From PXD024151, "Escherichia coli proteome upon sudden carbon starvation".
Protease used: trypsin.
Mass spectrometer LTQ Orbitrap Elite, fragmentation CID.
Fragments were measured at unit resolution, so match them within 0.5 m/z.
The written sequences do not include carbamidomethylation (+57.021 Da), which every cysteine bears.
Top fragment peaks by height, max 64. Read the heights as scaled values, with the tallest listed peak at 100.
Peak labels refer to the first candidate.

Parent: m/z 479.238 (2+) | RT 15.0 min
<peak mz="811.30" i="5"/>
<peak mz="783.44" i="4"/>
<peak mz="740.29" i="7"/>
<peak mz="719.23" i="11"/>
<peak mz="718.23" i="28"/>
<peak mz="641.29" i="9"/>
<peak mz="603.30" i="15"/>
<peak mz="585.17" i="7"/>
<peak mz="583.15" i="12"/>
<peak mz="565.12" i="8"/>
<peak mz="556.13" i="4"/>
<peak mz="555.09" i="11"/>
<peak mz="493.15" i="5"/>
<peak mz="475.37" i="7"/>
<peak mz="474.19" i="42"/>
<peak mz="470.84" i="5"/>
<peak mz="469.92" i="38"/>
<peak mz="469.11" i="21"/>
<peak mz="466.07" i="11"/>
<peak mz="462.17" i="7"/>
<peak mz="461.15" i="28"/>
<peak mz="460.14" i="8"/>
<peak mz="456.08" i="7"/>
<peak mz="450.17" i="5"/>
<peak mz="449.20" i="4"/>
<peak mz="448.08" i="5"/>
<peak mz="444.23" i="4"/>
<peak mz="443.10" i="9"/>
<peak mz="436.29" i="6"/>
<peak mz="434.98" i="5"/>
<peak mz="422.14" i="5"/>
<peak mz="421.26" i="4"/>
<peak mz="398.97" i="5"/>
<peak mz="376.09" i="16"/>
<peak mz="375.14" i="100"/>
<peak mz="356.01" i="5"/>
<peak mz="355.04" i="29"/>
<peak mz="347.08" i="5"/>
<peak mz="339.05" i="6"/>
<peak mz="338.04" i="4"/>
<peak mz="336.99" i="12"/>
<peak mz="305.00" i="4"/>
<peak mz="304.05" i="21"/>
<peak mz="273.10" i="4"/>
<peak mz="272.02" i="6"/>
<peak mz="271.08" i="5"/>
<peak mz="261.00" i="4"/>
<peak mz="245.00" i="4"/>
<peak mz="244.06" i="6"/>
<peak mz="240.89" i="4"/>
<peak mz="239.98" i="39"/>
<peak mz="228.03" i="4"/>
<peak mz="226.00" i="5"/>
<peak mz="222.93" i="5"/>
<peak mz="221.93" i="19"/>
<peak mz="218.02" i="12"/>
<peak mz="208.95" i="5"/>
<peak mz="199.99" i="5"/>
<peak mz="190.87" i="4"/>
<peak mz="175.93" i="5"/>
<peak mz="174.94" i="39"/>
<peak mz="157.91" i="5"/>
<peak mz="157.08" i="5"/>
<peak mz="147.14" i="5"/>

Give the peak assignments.
* 174.94 = y1 +R
* 304.05 = y2 +E
* 375.14 = y3 +A
* 474.19 = y4 +V
* 603.30 = y5 +E
* 718.23 = y6 +D
* 239.98 = b2 +(pyro)-QK
* 355.04 = b3 +D
* 583.15 = b5 +EV
* 157.08 = y1-H2O
* 585.17 = y5-H2O
* 221.93 = b2-H2O
* 336.99 = b3-H2O
* 466.07 = b4-H2O
* 565.12 = b5-H2O
* 469.92 = prec-H2O^2
* 356.01 = b3 iso1
* 376.09 = y3 iso1
* 475.37 = y4 iso1
* 719.23 = y6 iso1

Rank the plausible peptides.
#1 (pyro)-QKDEVAER	99%

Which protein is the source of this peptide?
Protein YqjC (yqjC, P42616), residues 77 to 84.

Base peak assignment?
m/z 375.14 corresponds to y3, i.e. the last 3 residues (AER), charge 1+.